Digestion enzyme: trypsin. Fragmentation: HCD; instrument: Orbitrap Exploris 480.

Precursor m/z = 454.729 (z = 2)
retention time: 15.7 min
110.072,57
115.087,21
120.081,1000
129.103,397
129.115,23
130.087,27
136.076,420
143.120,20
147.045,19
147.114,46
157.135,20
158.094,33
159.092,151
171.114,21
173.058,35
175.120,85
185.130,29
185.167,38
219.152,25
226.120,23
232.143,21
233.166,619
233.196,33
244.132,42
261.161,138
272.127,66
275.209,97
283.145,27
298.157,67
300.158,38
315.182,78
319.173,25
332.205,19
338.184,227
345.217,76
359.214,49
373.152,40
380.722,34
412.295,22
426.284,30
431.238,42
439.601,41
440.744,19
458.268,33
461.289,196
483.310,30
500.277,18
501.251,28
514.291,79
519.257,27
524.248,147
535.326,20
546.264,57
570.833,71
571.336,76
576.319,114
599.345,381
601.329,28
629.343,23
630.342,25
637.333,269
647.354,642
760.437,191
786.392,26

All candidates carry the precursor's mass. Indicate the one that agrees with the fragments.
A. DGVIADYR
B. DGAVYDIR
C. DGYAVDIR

Pick A, DGVIADYR.

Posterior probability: 0.95
Peaks accounted for:
mz,ion
129.115,imm R
136.076,imm Y
158.094,y1-NH3
173.058,b2
175.120,y1
244.132,a3
272.127,b3
319.173,y5++
338.184,y2
524.248,y4
637.333,y5
Apparently also in the isolation window: FLADWKK [z=2] - y1 147.114, b2 261.161, y2 275.209, y3 461.289, y4 576.319, y5 647.354, y6 760.437